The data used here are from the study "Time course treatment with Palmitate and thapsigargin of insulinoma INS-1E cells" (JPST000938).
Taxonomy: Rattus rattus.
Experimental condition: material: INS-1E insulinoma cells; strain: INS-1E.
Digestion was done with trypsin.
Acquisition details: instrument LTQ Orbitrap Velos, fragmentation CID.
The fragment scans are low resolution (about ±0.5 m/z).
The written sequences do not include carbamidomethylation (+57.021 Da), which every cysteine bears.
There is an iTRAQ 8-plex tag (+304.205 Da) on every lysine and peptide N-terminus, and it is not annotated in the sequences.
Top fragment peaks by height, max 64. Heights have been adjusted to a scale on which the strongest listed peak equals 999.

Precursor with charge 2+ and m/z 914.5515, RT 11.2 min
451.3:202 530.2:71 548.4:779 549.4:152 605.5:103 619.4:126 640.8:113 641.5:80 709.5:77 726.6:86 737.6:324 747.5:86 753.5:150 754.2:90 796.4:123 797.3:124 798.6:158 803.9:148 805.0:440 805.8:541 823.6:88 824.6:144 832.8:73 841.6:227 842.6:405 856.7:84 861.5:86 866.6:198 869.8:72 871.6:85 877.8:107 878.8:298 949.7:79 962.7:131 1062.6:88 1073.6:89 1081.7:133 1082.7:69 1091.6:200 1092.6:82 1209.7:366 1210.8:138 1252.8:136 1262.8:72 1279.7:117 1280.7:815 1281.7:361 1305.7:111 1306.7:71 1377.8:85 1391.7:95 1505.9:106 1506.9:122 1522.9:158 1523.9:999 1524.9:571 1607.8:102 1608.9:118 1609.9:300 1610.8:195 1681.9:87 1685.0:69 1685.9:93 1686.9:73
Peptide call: KETNQAPK
Chance of being right: 99%
PTMs: only the fixed ones
Chemical formula: C59[13C]21H138N21[15N]3O23
Explained intensity: 41%
Bond coverage: 7 of 7
From protein: Leucine-rich repeat-containing protein 59 (Lrrc59, Q5RJR8)
Order not shown by the fragments: none
Peak identities: 1280.7 = b6+ | 548.4 = y2+ | 1209.7 = b5+ | 1281.7 = b6+ M+1 | 737.6 = b1+ | 451.3 = y1+ | 1091.6 = y7+ | 866.6 = b2+ | 549.4 = y2+ M+1 | 1210.8 = b5+ M+1 | 1252.8 = a6+ | 1081.7 = b4+ | 962.7 = y6+ | 619.4 = y3+ | 605.5 = b5++ | 1073.6 = y7-H2O+ | 861.5 = y5+ | 747.5 = y4+ | 1377.8 = b7+ | 1092.6 = y7+ M+1 | 949.7 = b3-H2O+ | 709.5 = a1+ | 1262.8 = b6-H2O+ | 1082.7 = b4+ M+1